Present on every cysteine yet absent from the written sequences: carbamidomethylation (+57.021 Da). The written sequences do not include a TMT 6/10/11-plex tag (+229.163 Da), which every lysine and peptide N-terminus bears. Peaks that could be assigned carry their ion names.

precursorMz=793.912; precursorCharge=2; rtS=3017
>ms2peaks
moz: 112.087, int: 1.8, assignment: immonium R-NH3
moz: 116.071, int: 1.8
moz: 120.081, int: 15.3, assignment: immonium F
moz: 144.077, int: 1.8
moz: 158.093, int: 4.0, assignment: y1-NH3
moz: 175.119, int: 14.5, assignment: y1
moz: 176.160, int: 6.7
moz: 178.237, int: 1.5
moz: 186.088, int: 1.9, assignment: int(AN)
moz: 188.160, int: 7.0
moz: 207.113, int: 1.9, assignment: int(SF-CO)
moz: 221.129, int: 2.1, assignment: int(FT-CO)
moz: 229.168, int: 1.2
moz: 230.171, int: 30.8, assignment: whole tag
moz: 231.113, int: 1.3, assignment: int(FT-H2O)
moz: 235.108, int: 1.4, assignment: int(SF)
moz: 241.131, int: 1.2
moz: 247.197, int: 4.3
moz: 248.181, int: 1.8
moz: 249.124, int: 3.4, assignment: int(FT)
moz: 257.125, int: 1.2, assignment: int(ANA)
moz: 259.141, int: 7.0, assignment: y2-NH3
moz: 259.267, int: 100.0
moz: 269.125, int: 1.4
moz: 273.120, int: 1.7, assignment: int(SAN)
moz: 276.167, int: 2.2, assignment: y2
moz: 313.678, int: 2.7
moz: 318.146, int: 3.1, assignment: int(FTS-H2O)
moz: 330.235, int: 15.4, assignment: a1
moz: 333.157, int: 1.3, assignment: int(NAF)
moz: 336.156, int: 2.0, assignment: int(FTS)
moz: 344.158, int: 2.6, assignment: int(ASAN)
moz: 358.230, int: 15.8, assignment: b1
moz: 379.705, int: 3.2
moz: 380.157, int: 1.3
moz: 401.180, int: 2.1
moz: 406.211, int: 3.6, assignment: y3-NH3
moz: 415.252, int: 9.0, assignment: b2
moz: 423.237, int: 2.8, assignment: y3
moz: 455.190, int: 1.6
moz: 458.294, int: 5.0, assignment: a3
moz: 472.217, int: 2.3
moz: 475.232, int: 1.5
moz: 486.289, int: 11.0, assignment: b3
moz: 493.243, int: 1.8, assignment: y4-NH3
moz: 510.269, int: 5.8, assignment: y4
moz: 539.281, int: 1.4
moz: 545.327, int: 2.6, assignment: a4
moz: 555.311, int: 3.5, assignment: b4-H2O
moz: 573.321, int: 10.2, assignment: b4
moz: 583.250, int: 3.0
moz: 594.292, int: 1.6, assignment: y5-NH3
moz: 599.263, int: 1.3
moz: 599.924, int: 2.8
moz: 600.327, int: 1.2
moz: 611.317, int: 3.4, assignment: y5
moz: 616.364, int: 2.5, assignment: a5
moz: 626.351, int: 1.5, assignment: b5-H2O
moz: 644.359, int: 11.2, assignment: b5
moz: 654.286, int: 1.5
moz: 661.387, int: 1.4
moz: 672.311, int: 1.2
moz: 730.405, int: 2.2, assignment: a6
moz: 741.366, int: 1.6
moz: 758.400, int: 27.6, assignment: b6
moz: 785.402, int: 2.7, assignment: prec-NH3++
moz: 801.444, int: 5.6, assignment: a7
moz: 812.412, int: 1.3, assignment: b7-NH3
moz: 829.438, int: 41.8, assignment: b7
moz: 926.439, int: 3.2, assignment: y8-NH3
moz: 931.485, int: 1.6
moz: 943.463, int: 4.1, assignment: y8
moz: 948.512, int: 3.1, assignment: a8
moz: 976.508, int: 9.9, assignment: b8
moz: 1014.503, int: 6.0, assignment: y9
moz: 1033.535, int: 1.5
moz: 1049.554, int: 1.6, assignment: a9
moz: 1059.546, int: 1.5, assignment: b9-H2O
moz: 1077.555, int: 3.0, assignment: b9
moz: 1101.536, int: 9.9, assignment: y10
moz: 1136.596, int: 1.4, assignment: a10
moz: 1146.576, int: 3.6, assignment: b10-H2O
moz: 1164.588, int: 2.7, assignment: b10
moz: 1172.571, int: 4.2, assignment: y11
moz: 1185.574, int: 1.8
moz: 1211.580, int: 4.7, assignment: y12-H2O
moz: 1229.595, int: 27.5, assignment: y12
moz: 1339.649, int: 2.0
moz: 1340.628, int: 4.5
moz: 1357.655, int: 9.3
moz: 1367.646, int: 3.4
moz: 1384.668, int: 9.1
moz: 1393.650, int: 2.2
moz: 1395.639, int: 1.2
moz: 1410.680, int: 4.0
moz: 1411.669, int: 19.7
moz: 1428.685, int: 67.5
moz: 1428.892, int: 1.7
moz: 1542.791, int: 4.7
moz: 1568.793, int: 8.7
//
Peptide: QGASANAFTSFTR (confidence 99%)
Modifications: only the fixed ones | Molecular formula: C66[13C]4H108N19[15N]O22 | Calculated monoisotopic mass: 1585.8052 Da | Share of listed intensity explained: 55% | Cleavages seen: 12 of 12 | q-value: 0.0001 | Protein: Uncharacterized zinc protease YmfH (ymfH, O31766) | Position in protein: 89-101 | Species: Bacillus subtilis | Neutral mass: 1585.809 Da | Order taken from the database: none

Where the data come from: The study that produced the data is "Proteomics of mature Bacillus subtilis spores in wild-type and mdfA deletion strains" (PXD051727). Material from Bacillus subtilis PY79 was analysed. Experimental condition: strain: PY79; material: mature spores; extract: high pH reversed-phase peptide fraction; fraction: 6. The peptides come from proteins digested with trypsin. For these measurements the instrument was Orbitrap Fusion.